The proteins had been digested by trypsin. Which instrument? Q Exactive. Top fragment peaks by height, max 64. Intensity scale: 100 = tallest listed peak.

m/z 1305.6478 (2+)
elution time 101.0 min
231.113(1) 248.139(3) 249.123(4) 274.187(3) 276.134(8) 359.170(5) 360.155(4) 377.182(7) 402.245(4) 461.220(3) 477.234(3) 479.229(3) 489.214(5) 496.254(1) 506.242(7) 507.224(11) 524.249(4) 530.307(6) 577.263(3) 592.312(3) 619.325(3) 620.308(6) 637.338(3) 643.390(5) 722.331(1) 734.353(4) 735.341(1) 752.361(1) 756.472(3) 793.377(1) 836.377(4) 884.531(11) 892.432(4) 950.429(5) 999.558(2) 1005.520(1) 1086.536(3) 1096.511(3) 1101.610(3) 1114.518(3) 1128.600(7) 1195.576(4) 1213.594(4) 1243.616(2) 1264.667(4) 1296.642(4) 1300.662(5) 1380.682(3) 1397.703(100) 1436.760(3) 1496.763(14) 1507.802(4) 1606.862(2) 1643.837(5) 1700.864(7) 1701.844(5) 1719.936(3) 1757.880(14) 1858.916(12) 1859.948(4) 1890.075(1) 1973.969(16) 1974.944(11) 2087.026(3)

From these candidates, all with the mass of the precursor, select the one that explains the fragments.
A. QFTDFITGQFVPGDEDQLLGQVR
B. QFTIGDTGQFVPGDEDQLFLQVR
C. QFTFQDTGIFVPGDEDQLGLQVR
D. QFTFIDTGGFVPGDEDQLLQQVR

D: QFTFIDTGGFVPGDEDQLLQQVR. Tally of matched b and y ions: 8 for A, 4 for B, 6 for C and 25 for D.

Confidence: confident, 99%
Marked peaks: y12 1397.703 | y18 1973.969 | y13 1496.763 | y16 1757.880 | y17 1858.916 | y7 884.531 | b4-NH3 507.224 | b2 276.134 | y9 1128.600 | b4-H2O 506.242 | y15 1700.864 | b3 377.182 | b5-NH3 620.308 | y4 530.307 | y11 1300.662 | y5 643.390 | b3-H2O 359.170 | b9-NH3 950.429 | y14 1643.837 | b6-H2O 734.353 | b4 524.249 | b7-NH3 836.377 | b3-NH3 360.155 | prec-H2O++ 1296.642 | y3 402.245 | b11 1213.594 | int(FT) 249.123 | b11-H2O 1195.576 | b8-H2O 892.432 | b10-H2O 1096.511 | int(TFID) 477.234 | y2 274.187 | y19 2087.026 | b10 1114.518 | y12-NH3 1380.682 | a2 248.139 | b5 637.338 | y6 756.472 | b5-H2O 619.325 | y10 1243.616 | y8 999.558 | b6-NH3 735.341 | a4 496.254 | int(FT-H2O) 231.113 | b6 752.361
Probable second peptide in the scan: KYDTDVAVIVATAYPTVDTAVASLK (2+, m/z 1306.21): b6 722.331 | b7 793.377 | b9 1005.520 | y11 1101.610 | y14 1436.760 | y15 1507.802 | y16 1606.862